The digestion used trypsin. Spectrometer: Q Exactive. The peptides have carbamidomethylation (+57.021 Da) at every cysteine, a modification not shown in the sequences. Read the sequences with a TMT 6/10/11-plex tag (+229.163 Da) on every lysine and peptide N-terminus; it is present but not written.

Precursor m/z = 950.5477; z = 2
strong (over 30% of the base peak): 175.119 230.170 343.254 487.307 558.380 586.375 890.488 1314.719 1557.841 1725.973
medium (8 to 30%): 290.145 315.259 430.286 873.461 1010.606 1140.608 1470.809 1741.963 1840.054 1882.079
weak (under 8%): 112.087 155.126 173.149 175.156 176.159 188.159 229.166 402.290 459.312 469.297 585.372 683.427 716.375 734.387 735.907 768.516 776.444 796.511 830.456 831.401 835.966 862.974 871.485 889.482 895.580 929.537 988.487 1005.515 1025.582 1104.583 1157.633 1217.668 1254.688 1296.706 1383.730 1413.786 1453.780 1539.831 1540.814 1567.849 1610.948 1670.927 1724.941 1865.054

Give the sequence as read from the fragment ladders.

Neutral precursor mass: 1899.081 Da, from m/z 950.5477 at charge 2+.

y ladder (C-terminus first), start = water + proton (19.018):
y1 175.119: +156.101 = R
y2 290.145: +115.026 = D
y4 776.444: +486.299 = a gap, perhaps E + K(+229.16)
y5 890.488: +114.044 = N
y6 1005.515: +115.027 = D
y7 1104.583: +99.068 = V
y8 1217.668: +113.085 = L/I
y9 1314.719: +97.051 = P
y10 1413.786: +99.067 = V
y11 1470.809: +57.023 = G
y12 1557.841: +87.032 = S
Delta mass, final y ion to intact peptide (MH+): 342.25 = L/I with the terminal +229.16

b fragments, read from the N-terminus, starting with one proton (1.007):
b1 343.254: +342.247 = L/I with the terminal +229.16
b2 430.286: +87.032 = S
b3 487.307: +57.021 = G
b4 586.375: +99.068 = V
b5 683.427: +97.052 = P
b6 796.511: +113.084 = L/I
b7 895.580: +99.069 = V
b8 1010.606: +115.026 = D
b ion 1610.948: +600.342 = a gap (residues unknown)
b ion 1725.973: +115.025 = D
Remaining mass between the last b ion and MH+ - H2O: 156.10 = R

The steps fix LSGVPLVDN<486.299>DR, where a mass stands for residues that they leave open. Leu and Ile weigh the same, so both are written L.

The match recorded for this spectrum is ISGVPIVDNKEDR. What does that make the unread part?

Gap 486.299 -> K[TMT6plex]E (486.300)
Whole peptide: calculated 1899.083 Da, measured 1899.081.

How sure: 99%
Fragment matches:
- 1314.719: y9
- 586.375: b4
- 890.488: y5
- 487.307: b3
- 230.170: tag ion
- 558.380: a4
- 1557.841: y12
- 1725.973: b12
- 175.119: y1
- 343.254: b1
- 315.259: a1
- 1010.606: b8
- 430.286: b2
- 873.461: y5-NH3
- 1470.809: y11
- 290.145: y2
- 1296.706: y9-H2O
- 716.375: internal DNKE
- 796.511: b6
- 1005.515: y6
- 1104.583: y7
- 1610.948: b11
- 895.580: b7
- 1413.786: y10
- 1540.814: y12-NH3
- 988.487: y6-NH3
- 1217.668: y8
- 459.312: a3
- 1539.831: y12-H2O
- 469.297: b3-H2O
- 776.444: y4
- 683.427: b5
- 402.290: a2
- 768.516: a6
- 735.907: y11 2+
- 112.087: imm R-NH3
- 1453.780: y11-NH3